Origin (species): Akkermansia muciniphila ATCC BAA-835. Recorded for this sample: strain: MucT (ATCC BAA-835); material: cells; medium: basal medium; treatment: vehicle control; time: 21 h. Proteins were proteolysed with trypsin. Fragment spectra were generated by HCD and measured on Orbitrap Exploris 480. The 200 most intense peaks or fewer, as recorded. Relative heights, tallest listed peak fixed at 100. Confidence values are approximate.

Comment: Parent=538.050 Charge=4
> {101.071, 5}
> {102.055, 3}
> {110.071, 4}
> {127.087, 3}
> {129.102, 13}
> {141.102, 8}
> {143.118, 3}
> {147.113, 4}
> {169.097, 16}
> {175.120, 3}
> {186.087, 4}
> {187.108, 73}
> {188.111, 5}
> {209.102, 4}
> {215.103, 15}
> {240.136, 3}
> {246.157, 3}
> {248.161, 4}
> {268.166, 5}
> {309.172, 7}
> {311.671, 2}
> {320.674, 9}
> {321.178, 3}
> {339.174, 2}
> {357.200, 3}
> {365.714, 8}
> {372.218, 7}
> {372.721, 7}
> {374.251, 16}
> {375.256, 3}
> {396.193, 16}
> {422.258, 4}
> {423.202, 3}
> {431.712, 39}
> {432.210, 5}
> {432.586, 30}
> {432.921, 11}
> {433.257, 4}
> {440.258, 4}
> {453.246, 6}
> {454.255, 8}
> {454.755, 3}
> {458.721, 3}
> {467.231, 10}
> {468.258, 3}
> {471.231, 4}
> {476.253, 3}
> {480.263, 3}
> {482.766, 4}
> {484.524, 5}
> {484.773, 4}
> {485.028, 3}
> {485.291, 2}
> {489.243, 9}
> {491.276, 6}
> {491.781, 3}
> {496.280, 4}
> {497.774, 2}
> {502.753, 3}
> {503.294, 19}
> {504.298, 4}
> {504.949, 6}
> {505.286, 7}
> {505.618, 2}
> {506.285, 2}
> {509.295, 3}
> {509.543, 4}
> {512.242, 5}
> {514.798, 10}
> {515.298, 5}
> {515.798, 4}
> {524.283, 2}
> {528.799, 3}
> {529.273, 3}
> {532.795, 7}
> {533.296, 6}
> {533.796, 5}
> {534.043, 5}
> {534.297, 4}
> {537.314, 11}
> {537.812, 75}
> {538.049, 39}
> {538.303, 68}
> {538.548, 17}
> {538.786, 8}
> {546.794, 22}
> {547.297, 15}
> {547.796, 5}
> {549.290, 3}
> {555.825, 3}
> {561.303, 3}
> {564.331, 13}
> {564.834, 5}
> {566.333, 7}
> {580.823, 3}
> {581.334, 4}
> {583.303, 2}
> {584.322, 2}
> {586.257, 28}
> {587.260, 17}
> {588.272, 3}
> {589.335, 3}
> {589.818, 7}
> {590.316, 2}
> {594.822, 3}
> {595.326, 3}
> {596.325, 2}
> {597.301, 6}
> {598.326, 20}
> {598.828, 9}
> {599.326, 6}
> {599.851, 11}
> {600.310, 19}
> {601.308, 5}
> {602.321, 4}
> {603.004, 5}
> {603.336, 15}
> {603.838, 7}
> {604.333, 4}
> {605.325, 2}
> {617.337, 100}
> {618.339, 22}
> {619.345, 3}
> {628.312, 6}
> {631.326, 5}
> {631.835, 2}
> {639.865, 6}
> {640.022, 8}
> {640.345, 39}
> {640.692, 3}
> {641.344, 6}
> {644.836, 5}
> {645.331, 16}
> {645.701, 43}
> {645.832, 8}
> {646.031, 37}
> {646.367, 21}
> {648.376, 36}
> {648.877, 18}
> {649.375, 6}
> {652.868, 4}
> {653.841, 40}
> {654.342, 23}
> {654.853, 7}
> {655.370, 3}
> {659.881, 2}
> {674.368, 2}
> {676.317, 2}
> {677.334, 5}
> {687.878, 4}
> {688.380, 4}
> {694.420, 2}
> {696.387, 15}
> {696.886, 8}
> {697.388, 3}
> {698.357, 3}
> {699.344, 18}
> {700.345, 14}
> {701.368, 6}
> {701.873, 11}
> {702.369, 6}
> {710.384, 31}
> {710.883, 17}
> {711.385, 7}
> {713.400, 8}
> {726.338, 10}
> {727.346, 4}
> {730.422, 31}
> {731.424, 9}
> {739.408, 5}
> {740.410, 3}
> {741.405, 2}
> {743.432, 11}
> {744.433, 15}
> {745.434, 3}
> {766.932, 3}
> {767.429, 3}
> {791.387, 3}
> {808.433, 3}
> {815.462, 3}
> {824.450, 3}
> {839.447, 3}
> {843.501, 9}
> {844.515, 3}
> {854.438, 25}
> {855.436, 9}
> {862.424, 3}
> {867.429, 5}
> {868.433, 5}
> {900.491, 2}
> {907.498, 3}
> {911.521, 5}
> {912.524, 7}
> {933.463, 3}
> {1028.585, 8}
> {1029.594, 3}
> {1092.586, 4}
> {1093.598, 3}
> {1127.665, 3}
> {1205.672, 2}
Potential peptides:
#1 DVPREEKPAVGQLLNEARK, confident
Modified residues: none
Molecular formula: C92H157N29O30
Bond coverage: 16 of 18
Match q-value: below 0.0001
Protein match: Phenylalanine--tRNA ligase alpha subunit (pheS, B2UP39)
Position in protein: 48-66
Explained peaks:
Q immonium 101.071
E immonium 102.055
y1-18 129.102
int. PA-28 141.102
y1 147.113
int. PA 169.097
int. GQ 186.087
a2 187.108
a2 13C 188.111
b2 215.103
int. PAV 268.166
y5^2 309.172
y6-17^2 357.200
y6^2 365.714
y3 374.251
y3 13C 375.256
y7^2 422.258
y12^3 432.586
y12^3 13C 432.921
y12^3 13C2 433.257
int. PAVGQ 453.246
b4 468.258
int. NEAR 471.231
b8^2 476.253
y17^4 484.524
y17^4 13C 484.773
y4 503.294
y4 13C 504.298
y18^4 509.295
y18^4 13C 509.543
y9^2 514.798
y9^2 13C 515.298
y9^2 13C2 515.798
precursor^4 538.049
precursor^4 13C 538.303
b10^2 561.303
y10^2 564.331
y10^2 13C 564.834
int. PAVGQL 566.333
b11^2 589.818
b11^2 13C 590.316
b5 597.301
y11^2 599.851
y5-17 600.310
y5-17 13C 601.308
y5 617.337
y5 13C 618.339
y5 13C2 619.345
y12-17^2 639.865
int. PREEK 640.345
int. PREEK 13C 641.344
b12-18^2 644.836
b12-17^2 645.331
y17^3 645.701
b12-17^2 13C 645.832
y17^3 13C 646.031
y17^3 13C2 646.367
y12^2 648.376
y12^2 13C 648.877
y12^2 13C2 649.375
b12^2 653.841
b12^2 13C 654.342
b13-17^2 701.873
b13-17^2 13C 702.369
b13^2 710.384
b13^2 13C 710.883
b13^2 13C2 711.385
y6-17 713.400
b6 726.338
b6 13C 727.346
y6 730.422
y6 13C 731.424
b14^2 766.932
b14^2 13C 767.429
y7 843.501
b7 854.438
b7 13C 855.436
y9 1028.585
y9 13C 1029.594
y10 1127.665